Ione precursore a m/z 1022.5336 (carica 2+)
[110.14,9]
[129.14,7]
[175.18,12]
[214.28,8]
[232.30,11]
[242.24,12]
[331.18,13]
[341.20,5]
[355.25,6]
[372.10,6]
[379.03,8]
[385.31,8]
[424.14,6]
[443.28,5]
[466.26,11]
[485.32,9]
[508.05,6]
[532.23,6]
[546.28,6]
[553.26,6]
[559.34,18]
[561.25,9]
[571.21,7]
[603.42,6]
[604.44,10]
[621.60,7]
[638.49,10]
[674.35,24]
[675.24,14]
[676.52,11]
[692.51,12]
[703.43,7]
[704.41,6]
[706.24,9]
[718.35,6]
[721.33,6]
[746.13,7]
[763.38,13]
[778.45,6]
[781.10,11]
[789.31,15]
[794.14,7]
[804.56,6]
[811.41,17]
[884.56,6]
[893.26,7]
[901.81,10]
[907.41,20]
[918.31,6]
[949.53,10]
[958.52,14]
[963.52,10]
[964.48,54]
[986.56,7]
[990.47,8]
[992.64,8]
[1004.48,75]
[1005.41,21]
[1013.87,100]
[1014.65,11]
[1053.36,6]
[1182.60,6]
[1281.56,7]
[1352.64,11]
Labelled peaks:
175.18  y1
232.30  y2
331.18  y3
559.34  y5
811.41  y7
1182.60  y10
1281.56  y11
1352.64  y12
781.10  y14++
958.52  y17++
242.24  b2
355.25  b3
692.51  b6
763.38  b7
553.26  b10++
443.28  y4-NH3
703.43  y13-H2O++
949.53  y17-H2O++
466.26  b4-H2O
603.42  b5-H2O
604.44  b5-NH3
963.52  a9
674.35  y6 or b6-H2O
1013.87  prec-H2O++
110.14  imm. H
Matches:
- QLLEHAAVENKHDVEVGR: very high
Mods: none
Theoretical neutral mass: 2043.0498 Da
Error: +1.4 ppm
Share of listed intensity explained: 45%
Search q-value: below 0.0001
Species: Salmonella phage
Observed mass: 2043.053 Da
Residues whose order the peaks leave open: H5-A6, E9-N10, H12-D13, V14-E15

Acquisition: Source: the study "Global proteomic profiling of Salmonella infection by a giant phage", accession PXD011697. Sample species: Salmonella phage SPN3US. Protein digestion was performed with trypsin. The experiment used Orbitrap Fusion Lumos as its mass spectrometer. Expect fragment mass errors of up to 0.5 m/z.